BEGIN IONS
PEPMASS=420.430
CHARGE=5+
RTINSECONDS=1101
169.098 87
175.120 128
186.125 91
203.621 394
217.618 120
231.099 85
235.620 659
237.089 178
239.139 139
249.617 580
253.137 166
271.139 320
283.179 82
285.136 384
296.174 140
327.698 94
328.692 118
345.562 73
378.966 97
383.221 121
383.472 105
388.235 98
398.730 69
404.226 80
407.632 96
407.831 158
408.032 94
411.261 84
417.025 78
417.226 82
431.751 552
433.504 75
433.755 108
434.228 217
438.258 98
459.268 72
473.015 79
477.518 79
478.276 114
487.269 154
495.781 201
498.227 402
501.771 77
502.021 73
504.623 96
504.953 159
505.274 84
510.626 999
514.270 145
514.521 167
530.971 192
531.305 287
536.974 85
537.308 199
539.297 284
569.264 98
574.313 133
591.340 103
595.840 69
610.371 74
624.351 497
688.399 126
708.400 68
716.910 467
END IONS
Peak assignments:
  169.098 int. AP
  175.120 y1
  186.125 int. GK
  249.617 b4^2
  283.179 int. PGK
  285.136 b5^2
  296.174 y4^2
  388.235 y6^2
  407.632 p-CH4SO^5
  407.831 p-CH4SO^5 13C
  408.032 p-CH4SO^5 13C2
  417.025 p-NH3^5
  417.226 int. PYR
  431.751 y7^2
  434.228 b4-CH4SO
  459.268 y12^3
  478.276 y13^3
  487.269 y8-NH3^2
  495.781 y8^2
  498.227 b4
  510.626 y14^3
  539.297 y9^2
  569.264 b5
  574.313 y4-NH3
  591.340 y4
  595.840 y10^2
  624.351 y11^2
  688.399 y12^2
  708.400 y13-NH3^2
  716.910 y13^2
Assignment: GRM[+15.9949]HAPGKGLSQSALPYRR
Posterior probability: 0.99
Modifications: oxidation on M3
Molecular formula: C89H148N32O25S
Calculated monoisotopic mass: 2097.1014 Da
Share of listed intensity explained: 57%
Bond coverage: 12 of 18
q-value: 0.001
Source protein: Small ribosomal subunit protein uS15 (RPS13, P62277)
Order not fixed by the main ion series: G1-H4, A14-L15, P16-R18

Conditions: Sample: Homo sapiens. The sample: strain: Karpas-1106P; material: cells (cell line); health: primary mediastinal large B-cell lymphoma; extract: HLA class-I bound peptides (W6/32 immunopurification). Digestion: none; peptides measured without protease treatment. How were the spectra acquired? On Q Exactive, using HCD.